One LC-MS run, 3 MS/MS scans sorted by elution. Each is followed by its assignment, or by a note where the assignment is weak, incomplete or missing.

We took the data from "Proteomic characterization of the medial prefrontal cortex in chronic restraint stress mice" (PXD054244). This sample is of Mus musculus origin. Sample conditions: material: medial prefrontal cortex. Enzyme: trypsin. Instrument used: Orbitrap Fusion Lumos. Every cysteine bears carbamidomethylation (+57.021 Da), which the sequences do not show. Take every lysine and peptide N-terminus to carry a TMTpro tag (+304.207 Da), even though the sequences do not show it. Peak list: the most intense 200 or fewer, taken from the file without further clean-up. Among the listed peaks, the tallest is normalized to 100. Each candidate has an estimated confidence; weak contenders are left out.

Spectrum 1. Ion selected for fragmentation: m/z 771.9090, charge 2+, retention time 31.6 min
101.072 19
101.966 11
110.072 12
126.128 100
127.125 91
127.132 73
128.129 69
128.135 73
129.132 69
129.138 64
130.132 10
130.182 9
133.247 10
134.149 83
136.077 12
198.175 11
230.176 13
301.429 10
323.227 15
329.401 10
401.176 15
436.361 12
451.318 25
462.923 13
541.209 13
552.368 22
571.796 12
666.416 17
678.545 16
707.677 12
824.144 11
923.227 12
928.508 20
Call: unidentified

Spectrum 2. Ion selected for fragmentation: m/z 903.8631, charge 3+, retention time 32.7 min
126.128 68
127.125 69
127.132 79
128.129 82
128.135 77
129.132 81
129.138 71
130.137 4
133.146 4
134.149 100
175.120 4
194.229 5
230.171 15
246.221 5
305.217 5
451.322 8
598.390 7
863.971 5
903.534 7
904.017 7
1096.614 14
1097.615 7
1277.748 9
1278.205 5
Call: no reliable match

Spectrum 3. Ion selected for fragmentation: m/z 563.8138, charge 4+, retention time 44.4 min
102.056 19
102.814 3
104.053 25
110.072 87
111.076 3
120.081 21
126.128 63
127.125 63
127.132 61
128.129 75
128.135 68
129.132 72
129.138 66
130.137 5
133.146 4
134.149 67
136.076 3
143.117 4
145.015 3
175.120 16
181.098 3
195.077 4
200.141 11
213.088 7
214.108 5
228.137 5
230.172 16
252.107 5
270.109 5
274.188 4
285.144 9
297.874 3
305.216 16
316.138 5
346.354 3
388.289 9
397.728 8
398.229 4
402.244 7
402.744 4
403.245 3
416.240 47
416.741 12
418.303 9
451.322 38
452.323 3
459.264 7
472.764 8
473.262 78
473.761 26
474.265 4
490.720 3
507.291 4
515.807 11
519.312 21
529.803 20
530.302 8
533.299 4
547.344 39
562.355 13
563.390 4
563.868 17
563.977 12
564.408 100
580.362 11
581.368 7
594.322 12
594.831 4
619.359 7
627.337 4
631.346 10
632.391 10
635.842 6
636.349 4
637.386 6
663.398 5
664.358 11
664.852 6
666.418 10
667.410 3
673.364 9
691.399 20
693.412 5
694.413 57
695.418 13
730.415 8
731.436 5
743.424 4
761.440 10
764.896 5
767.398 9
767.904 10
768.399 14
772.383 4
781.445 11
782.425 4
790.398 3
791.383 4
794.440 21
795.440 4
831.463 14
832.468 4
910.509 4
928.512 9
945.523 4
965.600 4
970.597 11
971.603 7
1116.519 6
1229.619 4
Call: unidentified